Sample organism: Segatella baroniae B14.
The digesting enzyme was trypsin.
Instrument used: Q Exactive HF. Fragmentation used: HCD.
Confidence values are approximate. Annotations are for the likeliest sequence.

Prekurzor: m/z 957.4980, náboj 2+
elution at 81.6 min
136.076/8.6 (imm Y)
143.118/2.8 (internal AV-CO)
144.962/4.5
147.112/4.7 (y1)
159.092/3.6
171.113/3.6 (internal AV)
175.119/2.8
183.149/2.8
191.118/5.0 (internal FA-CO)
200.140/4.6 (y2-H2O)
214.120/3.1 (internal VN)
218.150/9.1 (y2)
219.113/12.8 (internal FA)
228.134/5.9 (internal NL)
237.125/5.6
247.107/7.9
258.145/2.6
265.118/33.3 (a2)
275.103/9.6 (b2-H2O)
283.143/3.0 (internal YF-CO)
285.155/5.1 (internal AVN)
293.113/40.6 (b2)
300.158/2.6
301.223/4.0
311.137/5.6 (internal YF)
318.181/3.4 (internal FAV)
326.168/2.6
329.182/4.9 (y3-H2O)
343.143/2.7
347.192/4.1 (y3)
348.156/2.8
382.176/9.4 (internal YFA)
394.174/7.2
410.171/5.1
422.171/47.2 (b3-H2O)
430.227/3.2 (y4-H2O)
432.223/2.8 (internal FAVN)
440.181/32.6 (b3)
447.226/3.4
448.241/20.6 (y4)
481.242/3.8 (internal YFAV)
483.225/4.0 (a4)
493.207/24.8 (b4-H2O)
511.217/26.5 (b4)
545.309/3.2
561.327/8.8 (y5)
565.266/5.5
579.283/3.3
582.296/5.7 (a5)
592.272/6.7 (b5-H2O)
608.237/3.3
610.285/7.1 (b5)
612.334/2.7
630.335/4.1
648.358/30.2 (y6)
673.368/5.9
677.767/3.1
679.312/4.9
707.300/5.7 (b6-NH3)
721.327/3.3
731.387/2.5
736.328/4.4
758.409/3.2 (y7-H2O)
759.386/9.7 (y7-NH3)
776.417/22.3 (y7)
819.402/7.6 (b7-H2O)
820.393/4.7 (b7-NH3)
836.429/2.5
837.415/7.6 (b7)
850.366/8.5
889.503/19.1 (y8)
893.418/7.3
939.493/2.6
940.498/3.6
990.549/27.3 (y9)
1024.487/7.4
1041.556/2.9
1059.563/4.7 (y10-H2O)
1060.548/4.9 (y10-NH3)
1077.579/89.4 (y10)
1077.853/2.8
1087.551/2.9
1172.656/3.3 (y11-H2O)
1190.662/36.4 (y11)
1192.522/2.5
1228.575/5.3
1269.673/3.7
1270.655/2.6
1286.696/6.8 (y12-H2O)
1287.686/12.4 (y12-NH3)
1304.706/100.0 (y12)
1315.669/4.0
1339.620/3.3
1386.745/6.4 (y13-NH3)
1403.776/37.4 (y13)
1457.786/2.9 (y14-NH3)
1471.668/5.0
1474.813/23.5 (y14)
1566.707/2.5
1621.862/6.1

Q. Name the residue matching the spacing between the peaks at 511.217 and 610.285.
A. Gap 99.068: valine (V), residue mass 99.068.

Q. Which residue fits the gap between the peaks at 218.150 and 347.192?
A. The gap comes to 129.042. The residue that fits is glutamate (E), residue mass 129.043.

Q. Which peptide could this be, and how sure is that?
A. EYFAVNLSTLQSLTEAK
Assignment confidence: almost certain
Likely interfering peptide: NPFTFENPMNPIDQGFMGYGQNVQK (3+, m/z 958.44): y6 673.368, b6 736.328, y7 836.429, y9 1024.487, y11 1228.575, y13 1471.668